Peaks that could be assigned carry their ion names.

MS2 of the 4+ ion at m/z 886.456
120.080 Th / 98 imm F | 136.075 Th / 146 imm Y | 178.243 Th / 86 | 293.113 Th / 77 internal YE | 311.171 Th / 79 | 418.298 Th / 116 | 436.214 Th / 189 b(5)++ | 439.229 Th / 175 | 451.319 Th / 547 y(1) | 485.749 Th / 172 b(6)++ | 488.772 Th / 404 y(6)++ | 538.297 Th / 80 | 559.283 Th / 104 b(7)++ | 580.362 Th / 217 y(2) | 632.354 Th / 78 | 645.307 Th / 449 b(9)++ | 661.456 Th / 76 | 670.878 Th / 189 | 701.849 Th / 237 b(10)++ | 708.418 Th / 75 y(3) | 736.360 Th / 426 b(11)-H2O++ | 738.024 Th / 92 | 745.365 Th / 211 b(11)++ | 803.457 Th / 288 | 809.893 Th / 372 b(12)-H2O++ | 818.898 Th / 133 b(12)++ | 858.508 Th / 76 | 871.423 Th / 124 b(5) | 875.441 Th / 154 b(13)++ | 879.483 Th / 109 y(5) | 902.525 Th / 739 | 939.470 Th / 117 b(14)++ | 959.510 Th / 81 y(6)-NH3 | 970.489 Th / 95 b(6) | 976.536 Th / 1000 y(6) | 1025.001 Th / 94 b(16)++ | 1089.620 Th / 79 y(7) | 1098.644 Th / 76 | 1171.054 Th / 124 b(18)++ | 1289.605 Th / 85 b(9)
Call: (tmtpro)-EGQHDVFGDISFLQGNYELLPGNQEK(tmtpro), probability 99%
Modified residues: a TMTpro tag on the N-terminus and a TMTpro tag on K26
Monoisotopic mass: 3541.7975 Da
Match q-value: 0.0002
Source protein: Cdc42 effector protein 3 (CDC42EP3, Q9UKI2)
Protein positions: 47-72
Organism: Homo sapiens

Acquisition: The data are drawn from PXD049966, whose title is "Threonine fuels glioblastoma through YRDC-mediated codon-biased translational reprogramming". The specimen is from Homo sapiens. The protein sample was treated with trypsin for digestion. Spectra from Orbitrap Fusion Lumos, fragmentation method HCD.